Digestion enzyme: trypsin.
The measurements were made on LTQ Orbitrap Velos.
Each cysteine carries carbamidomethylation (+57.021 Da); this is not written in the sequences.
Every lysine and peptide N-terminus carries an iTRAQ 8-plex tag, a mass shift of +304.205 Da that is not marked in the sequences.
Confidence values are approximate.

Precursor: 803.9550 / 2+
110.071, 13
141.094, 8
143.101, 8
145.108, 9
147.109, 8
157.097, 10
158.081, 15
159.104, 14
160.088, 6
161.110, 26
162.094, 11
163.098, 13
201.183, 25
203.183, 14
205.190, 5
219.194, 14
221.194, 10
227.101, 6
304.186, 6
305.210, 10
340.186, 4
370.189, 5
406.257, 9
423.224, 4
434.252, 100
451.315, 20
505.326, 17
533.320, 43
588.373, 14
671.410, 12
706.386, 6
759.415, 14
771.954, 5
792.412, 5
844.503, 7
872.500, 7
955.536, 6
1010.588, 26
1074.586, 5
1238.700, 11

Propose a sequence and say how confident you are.
1) EVPEIM(ox)HK - 0.99

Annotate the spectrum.
110.071 -> immonium H, 227.101 -> int PE, 305.210 -> cleaved tag, 340.186 -> int PEI, 406.257 -> a1, 434.252 -> b1, 451.315 -> y1, 505.326 -> a2, 533.320 -> b2, 588.373 -> y2, 671.410 -> y3-CH4SO, 759.415 -> b4, 771.954 -> p-CH4SO++, 844.503 -> a5, 872.500 -> b5, 955.536 -> b6-CH4SO, 1010.588 -> y6-CH4SO, 1074.586 -> y6

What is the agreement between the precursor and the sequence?
We calculate m/z 803.9578, so the error is -3.4 ppm.

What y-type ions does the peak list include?
y1, y2 and y6.

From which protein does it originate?
ABC transporter domain-containing protein (PHATRDRAFT_27838, B7G0T6), residues 206 to 213.